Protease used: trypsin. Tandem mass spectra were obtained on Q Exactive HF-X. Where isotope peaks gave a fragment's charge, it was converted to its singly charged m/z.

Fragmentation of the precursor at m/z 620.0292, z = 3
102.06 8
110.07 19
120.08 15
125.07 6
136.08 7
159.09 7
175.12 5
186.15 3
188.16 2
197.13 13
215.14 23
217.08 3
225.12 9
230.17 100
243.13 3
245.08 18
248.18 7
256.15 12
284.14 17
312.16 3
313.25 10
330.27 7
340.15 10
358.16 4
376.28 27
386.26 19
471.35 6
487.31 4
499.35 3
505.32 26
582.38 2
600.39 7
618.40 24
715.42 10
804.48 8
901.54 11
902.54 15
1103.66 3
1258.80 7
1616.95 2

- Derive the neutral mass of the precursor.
  1857.066 Da, i.e. (m/z − 1.00728) × 3.

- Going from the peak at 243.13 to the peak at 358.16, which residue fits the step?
  Between the peaks lies a gap of 115.03, matching aspartate (D), for which the residue mass is 115.03.

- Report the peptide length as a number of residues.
  11 residues in total.

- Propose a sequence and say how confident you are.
  ELDELK[TMT6plex]PWIEK[TMT6plex]
Chance of being right: 99%
Runners-up: none

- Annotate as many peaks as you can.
  a1	102.06
imm W	159.09
a2	215.14
b2-H2O	225.12
intact tag	230.17
b2	243.13
b3-H2O	340.15
b3	358.16
y1	376.28
y2-H2O	487.31
y2	505.32
y3-H2O	600.39
y3	618.40
int(DELK[TMT6plex])	715.42
y4	804.48
y5	901.54
y6	1258.80